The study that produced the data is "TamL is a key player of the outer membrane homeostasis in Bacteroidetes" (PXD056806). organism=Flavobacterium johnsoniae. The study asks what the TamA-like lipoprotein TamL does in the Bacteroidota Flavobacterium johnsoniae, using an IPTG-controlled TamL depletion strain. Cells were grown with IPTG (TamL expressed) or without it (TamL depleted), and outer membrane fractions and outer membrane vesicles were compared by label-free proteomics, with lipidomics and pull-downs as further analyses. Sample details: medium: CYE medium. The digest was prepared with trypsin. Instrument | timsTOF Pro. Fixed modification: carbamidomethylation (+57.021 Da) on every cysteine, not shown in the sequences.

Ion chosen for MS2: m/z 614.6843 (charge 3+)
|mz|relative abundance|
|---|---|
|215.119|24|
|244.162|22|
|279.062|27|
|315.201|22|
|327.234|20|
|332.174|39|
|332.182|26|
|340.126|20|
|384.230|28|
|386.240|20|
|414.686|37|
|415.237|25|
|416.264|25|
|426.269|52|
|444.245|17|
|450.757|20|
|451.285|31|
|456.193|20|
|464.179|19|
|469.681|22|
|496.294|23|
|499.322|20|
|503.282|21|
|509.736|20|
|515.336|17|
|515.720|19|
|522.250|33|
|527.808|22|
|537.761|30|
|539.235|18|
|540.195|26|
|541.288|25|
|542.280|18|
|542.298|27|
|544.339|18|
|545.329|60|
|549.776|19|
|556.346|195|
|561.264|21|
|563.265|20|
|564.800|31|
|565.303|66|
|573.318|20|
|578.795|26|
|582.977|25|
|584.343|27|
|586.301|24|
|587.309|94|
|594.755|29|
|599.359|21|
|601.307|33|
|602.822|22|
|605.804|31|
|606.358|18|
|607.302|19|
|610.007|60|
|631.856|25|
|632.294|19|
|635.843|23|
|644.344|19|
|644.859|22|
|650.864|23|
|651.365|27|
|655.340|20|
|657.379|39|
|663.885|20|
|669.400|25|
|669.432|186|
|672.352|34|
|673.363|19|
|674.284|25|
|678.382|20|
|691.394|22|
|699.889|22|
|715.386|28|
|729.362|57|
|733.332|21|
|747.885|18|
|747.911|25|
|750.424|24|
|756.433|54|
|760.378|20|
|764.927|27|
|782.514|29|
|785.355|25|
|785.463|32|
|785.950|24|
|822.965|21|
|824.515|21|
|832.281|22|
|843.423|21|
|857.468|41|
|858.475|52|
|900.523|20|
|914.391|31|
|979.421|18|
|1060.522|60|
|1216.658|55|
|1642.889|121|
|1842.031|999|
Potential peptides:
- KAMLVNKDCIIGLAAPK, probability 0.99
PTMs: only the fixed ones
Elemental formula: C81H144N22O22S2
Calculated monoisotopic mass: 1841.0267 Da
Precursor mass error: +2.4 ppm
Protein's organism: Flavobacterium johnsoniae
Precursor neutral mass: 1841.031 Da
Order not shown by the fragments: V5-N6, P16-K17
Peak labels: 244.162 [y2 +PK] | 315.201 [y3 +A] | 386.240 [y4 +A] | 499.322 [y5 +L] | 556.346 [y6 +G] | 669.432 [y7 +I] | 782.514 [y8 +I] | 699.889 [y13^2] | 756.433 [y14^2 +L] | 1642.889 [y15 +M] | 857.468 [y16^2 +A] | 657.379 [b6] | 785.463 [b7 +K] | 450.757 [b8^2 +D] | 1060.522 [b9 +C] | 587.309 [b10^2 +I] | 672.352 [b12^2 +IG] | 747.911 [y14-17^2] | 384.230 [b7-18^2] | 522.250 [b9-17^2] | 578.795 [b10-17^2] | 1842.031 [precursor] | 415.237 [int AMLV]